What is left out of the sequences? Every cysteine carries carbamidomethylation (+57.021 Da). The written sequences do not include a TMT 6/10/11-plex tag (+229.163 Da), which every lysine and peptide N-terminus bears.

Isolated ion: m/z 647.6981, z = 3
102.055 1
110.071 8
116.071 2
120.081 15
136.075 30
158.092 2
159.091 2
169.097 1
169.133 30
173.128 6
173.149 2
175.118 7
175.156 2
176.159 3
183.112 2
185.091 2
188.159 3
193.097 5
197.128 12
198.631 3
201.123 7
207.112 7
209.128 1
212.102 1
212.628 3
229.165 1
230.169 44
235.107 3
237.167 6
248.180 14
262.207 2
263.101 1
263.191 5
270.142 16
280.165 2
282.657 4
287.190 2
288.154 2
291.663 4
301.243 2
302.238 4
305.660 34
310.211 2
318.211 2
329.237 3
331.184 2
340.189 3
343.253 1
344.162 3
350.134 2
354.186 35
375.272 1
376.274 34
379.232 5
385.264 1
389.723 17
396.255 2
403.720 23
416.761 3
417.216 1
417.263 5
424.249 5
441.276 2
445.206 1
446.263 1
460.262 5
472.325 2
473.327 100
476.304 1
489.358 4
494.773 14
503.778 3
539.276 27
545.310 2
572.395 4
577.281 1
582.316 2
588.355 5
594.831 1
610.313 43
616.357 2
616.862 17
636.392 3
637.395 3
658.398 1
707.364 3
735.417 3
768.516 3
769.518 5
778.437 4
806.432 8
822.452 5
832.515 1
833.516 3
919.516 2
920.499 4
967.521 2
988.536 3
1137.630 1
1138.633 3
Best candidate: GHDAPVLSLSFDPK
Posterior probability: 99%
Close rivals: none
Modified residues: only the fixed ones | Theoretical neutral mass: 1940.0773 Da | Mass error: -2.5 ppm | Species: Mus musculus
Marked peaks: immonium H at 110.07; immonium F at 120.08; internal-AP at 169.10; internal-PV-CO at 169.13; internal-LS-CO at 173.13; internal-LS-H2O at 183.11; internal-PV at 197.13; internal-LS at 201.12; internal-SF-CO at 207.11; b2 2+ at 212.63; tag ion at 230.17; internal-SF at 235.11; y2 2+ at 237.17; internal-FD at 263.10; b3 2+ at 270.14; b1 at 287.19; internal-SLS at 288.15; b4 2+ at 305.66; internal-PVL at 310.21; internal-SFD at 350.13; b5 2+ at 354.19; y1 at 376.27; a2 at 396.26; b6 2+ at 403.72; b2 at 424.25; b7 2+ at 460.26; y2 at 473.33; b8-H2O 2+ at 494.77; b8 2+ at 503.78; b3 at 539.28; a4 at 582.32; y3 at 588.36; b10-H2O 2+ at 594.83; b4 at 610.31; b5 at 707.36; y4 at 735.42; a6 at 778.44; b6 at 806.43; y5 at 822.45; b7 at 919.52; b8-H2O at 988.54

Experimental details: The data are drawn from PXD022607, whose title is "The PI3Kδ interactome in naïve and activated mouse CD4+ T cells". This sample is of Mus musculus origin. Conditions of this sample: material: CD4+ T cell blasts; extract: streptavidin affinity purification; mixed: p110δ-AviTag vs control pull-down, unstimulated vs TCR-stimulated. The sample was digested using trypsin. Setup: Q Exactive Plus, HCD.